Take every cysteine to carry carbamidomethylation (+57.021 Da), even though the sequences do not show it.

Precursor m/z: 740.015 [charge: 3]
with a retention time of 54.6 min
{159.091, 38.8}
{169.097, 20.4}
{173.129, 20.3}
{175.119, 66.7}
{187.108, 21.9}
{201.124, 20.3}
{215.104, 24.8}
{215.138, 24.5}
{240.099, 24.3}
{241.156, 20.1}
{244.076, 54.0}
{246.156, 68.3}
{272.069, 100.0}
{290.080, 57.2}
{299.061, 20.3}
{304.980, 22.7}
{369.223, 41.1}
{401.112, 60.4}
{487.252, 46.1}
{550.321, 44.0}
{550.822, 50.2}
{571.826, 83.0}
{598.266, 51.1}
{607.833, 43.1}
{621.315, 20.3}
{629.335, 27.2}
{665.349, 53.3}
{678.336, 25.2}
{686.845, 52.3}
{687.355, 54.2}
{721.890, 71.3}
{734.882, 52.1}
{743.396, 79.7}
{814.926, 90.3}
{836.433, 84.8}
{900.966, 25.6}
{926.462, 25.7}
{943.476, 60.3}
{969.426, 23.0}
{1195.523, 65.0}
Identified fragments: y1 +R 175.119; y2 +A 246.156; y10^2 571.826; y11^2 +D 629.335; y12^2 +D 686.845; y13^2 +L 743.396; y14^2 +W 836.433; b2 +EC 290.080; y12-NH3^2 678.336; y13-NH3^2 734.882; b2-H2O 272.069; b3-H2O 401.112; Imm-W 159.091
Match: ECEQWLDDAGRAQLK[+43.0058]EAR
Reliability: 25%
Precursor neutral mass: 2217.023 Da

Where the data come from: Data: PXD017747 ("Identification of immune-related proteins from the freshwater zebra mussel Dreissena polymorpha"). Sample from Dreissena polymorpha. Protease for the digest: trypsin. Mass spectrometer used: Q Exactive HF.